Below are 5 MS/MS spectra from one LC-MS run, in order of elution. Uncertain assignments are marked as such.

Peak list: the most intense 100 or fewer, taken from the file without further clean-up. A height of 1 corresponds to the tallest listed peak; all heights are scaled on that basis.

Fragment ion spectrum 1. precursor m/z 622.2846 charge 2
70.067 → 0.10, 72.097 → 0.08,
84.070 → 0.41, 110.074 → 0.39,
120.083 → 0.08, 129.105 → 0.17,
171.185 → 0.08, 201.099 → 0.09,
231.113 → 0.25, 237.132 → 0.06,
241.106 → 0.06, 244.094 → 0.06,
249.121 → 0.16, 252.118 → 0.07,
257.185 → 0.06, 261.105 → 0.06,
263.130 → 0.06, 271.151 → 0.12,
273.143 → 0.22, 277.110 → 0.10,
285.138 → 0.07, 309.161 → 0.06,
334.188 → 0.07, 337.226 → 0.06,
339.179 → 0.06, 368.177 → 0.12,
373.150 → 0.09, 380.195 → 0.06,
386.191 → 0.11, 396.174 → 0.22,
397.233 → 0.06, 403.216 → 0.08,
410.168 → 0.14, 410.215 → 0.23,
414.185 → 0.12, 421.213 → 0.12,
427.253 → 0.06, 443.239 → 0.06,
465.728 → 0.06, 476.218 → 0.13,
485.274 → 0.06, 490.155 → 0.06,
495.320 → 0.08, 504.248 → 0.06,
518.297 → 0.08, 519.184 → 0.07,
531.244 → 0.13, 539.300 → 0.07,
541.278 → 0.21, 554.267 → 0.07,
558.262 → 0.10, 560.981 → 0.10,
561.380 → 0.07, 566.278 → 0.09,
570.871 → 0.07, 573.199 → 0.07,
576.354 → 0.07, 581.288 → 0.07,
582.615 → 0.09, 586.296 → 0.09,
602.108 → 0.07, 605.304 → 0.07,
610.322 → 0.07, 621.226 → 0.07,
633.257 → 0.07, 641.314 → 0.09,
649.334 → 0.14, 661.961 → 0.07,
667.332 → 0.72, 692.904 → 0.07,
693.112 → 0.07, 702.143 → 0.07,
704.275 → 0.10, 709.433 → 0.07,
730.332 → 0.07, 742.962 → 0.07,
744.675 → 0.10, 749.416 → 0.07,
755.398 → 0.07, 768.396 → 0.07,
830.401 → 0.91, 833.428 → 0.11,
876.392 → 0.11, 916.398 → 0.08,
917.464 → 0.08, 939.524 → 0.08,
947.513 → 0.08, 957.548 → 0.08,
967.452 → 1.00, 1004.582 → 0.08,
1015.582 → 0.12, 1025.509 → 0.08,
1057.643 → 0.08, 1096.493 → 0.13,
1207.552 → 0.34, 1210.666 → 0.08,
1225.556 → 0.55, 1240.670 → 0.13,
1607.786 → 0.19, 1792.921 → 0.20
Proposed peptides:
  EFHYTRPMY	good
Identified fragments: y7+ = 967.452; y6+ = 830.401; y5+ = 667.332; immonium H = 110.074; b3-H2O+ = 396.174; a2+ = 249.121; y3+ = 410.168; y8-H2O+ = 1096.493; b3+ = 414.185; a3+ = 386.191; immonium P = 70.067; y4+ = 566.278; immonium F = 120.083

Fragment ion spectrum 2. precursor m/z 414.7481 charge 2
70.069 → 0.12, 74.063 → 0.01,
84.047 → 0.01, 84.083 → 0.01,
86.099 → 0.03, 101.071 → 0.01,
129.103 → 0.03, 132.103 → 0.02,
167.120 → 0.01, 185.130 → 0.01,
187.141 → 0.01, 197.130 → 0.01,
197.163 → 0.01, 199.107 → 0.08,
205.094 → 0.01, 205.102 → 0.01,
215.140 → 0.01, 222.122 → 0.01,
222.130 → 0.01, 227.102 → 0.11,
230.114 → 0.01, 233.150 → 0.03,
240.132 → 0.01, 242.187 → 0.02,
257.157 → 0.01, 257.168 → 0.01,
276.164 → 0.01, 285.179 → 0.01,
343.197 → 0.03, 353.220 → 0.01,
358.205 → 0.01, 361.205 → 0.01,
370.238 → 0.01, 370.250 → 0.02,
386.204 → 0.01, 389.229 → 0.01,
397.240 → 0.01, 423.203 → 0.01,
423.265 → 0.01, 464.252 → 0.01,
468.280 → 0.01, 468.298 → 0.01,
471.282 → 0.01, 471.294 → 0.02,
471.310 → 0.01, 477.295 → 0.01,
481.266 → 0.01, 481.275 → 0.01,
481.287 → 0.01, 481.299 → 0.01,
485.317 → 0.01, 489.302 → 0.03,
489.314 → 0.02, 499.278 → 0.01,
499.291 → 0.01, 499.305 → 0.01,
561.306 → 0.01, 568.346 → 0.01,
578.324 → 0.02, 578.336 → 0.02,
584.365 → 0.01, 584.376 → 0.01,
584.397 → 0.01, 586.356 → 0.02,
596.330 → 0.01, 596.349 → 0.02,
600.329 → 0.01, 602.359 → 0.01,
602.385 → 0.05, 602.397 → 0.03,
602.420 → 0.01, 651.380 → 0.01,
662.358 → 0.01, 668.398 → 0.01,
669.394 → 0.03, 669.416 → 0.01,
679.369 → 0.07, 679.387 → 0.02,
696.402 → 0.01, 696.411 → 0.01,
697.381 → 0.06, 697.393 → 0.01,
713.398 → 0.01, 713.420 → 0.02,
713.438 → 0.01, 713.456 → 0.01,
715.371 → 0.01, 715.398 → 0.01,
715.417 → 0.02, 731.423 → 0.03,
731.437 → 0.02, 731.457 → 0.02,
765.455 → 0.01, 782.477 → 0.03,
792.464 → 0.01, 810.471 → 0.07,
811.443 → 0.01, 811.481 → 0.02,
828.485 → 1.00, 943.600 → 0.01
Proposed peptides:
  PEIKQTL	good
Identified fragments: precursor+ = 828.485; b2+ = 227.102; a2+ = 199.107; b6-H2O+ = 679.369; y5+ = 602.385; y4+ = 489.302; y2+ = 233.150; y6+ = 731.423; immonium L/I = 86.099; y3-H2O+ = 343.197; a6+ = 669.394; b5-H2O+ = 578.324; y6-H2O+ = 713.420; y4-H2O+ = 471.294; b5+ = 596.349; y1+ = 132.103; b4+ = 468.280; a5+ = 568.346; y3+ = 361.205; y2-H2O+ = 215.140; b6+ = 697.393; y5-H2O+ = 584.376; immonium Q = 101.071; int KQT = 358.205

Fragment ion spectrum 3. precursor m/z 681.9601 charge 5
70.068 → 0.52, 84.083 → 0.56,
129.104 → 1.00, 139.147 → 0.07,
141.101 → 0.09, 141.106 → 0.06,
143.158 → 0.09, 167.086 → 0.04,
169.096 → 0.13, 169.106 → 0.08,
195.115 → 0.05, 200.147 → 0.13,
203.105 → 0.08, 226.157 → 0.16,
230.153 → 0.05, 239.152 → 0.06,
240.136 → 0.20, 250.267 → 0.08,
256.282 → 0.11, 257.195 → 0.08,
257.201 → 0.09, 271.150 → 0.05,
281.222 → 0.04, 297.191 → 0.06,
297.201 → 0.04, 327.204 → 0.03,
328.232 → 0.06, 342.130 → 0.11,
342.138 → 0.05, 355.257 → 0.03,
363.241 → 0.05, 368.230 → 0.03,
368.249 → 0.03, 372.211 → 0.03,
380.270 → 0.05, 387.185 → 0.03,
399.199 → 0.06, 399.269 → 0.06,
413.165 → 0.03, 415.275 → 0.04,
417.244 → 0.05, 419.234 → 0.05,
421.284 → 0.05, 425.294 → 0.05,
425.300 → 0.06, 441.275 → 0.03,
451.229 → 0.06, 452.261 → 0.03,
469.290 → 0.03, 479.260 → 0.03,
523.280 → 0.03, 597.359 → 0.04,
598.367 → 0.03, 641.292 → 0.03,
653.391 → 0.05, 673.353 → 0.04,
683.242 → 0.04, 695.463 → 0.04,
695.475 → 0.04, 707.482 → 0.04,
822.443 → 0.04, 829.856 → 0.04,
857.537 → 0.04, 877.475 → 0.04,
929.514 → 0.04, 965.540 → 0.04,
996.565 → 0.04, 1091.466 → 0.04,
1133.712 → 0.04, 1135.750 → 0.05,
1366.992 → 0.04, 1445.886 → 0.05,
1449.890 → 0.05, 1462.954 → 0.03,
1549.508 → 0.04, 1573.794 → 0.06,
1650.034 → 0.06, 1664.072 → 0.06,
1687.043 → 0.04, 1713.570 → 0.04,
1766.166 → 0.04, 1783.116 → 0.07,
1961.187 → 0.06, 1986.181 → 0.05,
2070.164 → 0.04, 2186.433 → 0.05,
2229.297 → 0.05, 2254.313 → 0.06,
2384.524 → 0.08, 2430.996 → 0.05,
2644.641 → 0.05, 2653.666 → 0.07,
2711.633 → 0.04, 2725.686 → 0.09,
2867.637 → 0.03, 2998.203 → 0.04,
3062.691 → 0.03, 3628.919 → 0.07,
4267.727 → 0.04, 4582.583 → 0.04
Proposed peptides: unassigned

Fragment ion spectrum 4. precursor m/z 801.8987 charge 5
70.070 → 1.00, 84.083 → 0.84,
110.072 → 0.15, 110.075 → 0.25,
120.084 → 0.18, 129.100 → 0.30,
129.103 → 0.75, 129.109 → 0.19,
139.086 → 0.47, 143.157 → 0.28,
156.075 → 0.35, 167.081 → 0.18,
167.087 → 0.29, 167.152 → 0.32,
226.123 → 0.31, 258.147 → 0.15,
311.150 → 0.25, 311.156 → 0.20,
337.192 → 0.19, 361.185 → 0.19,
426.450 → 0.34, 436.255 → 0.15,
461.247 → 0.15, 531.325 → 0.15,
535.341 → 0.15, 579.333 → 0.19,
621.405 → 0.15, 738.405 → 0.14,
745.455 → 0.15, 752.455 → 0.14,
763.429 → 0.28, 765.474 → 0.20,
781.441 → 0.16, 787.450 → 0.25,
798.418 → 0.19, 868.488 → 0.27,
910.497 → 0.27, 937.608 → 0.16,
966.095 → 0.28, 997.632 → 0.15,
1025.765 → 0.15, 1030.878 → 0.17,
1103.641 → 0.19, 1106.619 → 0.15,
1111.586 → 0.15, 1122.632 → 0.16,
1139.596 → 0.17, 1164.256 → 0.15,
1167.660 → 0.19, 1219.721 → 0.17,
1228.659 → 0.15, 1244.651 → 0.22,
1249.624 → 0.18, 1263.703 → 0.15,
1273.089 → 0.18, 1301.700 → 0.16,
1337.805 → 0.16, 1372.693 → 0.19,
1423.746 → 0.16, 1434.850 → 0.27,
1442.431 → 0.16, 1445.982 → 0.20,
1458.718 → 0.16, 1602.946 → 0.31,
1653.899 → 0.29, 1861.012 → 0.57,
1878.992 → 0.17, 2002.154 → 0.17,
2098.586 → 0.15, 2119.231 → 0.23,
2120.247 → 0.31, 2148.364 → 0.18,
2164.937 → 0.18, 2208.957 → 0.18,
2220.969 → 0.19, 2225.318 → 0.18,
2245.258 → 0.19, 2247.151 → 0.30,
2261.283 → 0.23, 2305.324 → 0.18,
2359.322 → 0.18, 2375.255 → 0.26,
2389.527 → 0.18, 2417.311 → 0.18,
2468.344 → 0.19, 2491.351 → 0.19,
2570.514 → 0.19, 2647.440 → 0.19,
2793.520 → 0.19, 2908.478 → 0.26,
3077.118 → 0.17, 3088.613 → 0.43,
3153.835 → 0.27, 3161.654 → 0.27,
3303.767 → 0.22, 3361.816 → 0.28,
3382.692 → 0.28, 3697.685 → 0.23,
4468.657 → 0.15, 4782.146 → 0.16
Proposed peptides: no reliable match

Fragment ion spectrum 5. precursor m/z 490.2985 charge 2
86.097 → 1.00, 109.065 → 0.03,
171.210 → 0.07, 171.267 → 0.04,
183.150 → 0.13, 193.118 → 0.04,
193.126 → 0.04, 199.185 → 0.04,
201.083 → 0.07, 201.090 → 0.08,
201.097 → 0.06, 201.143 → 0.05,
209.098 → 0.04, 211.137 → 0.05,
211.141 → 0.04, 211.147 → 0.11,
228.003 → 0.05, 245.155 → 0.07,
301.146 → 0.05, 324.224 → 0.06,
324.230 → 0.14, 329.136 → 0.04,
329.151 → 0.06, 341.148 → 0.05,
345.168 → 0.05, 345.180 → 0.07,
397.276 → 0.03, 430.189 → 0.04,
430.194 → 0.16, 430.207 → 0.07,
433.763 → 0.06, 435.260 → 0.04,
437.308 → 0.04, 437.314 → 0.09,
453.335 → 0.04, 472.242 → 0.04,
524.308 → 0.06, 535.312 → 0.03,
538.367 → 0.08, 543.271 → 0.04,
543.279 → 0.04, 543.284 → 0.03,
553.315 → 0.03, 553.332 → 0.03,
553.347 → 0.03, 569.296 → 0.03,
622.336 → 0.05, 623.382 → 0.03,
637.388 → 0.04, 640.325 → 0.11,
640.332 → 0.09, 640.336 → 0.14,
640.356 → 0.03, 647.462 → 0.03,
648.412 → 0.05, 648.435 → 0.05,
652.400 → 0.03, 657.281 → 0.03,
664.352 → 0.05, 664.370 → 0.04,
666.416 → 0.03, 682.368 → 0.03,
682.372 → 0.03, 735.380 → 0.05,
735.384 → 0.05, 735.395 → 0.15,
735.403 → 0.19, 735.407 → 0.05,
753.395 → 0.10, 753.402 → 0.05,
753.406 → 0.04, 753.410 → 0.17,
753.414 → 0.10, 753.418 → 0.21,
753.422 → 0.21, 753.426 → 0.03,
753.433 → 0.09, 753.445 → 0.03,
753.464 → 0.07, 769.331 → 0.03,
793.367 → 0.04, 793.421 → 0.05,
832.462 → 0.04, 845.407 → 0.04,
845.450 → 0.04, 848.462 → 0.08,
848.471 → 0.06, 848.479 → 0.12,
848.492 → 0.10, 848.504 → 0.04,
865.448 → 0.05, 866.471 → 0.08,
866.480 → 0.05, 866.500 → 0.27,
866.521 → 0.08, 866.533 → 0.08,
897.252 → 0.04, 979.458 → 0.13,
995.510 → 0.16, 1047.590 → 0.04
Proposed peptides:
  LILPLTFY	good
Identified fragments: immonium L/I = 86.097; y7+ = 866.500; y6+ = 753.418; y3+ = 430.194; int ILP = 324.230; y5+ = 640.336; y7-H2O+ = 848.492; b4+ = 437.314; y2+ = 329.151; y6-H2O+ = 735.407; y4+ = 543.279

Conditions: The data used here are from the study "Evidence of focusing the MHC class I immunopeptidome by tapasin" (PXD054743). Sample source (organism): Homo sapiens. The study asks whether the peptide-editing chaperone tapasin focuses the MHC class I peptide repertoire toward high-affinity ligands. MHC class I peptides were eluted from 721.220 cells engineered to express tapasin and one of three closely related allomorphs: HLA-B*44:02 (tapasin dependent), HLA-B*44:05 (tapasin independent) or HLA-B*44:05 W147A (tapasin dependent). The peptides of each line were fractionated into pools and analysed by mass spectrometry. Recorded for this sample: strain: LCL 721.220; material: B-lymphoblast cell line; genotype: HLA-B*44:02 with tapasin; extract: MHC class I immunoaffinity purified peptides, acid eluted; fraction: 5. Data were acquired on peptides that had not been treated with a protease. Acquisition instrument: TripleTOF 5600.